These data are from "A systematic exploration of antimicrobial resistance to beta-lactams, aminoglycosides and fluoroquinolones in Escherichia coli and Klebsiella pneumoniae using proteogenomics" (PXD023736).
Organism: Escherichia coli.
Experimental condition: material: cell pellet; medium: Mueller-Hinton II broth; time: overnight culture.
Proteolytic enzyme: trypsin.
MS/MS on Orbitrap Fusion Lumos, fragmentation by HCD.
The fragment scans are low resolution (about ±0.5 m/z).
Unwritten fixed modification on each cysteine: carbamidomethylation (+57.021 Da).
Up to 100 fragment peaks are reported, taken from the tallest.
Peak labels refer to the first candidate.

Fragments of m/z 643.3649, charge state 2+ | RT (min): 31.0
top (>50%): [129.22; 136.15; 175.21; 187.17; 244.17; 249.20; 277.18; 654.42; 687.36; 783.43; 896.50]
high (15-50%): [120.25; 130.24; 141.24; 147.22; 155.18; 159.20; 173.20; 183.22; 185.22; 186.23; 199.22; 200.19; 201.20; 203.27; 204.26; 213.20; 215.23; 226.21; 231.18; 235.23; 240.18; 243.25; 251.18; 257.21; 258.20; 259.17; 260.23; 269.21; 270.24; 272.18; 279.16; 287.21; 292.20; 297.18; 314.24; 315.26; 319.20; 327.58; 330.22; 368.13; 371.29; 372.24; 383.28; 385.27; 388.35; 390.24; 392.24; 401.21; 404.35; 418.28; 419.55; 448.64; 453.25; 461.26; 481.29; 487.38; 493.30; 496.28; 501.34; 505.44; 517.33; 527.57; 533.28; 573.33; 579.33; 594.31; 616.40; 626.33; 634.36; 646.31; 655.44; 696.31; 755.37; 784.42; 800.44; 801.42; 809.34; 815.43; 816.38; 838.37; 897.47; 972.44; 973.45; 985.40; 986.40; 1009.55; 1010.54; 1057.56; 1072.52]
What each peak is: immonium F 120.25, y1 175.21, a2 249.20, b2-H2O 259.17, b2 277.18, b3-H2O 372.24, b3 390.24, y6++ 392.24, y3 404.35, y8++ 505.44, y4 517.33, p-H2O++ 634.36, y5 654.42, y5 M+1 655.44, y6 783.43, y6 M+1 784.42, y7 896.50, y7 M+1 897.47, y8 1009.55, y8 M+1 1010.54
Top hit: EFILEHLTKR (prob. 99%)
Modified residues: none
Theoretical neutral mass: 1284.7190 Da
Precursor error: -2.9 ppm
Share of listed intensity explained: 28%
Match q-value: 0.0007
Protein: Ribonuclease R (rnr, P21499)
Protein's organism: Escherichia coli
Neutral mass: 1284.715 Da
Order not fixed by the main ion series: E1-F2, T8-K9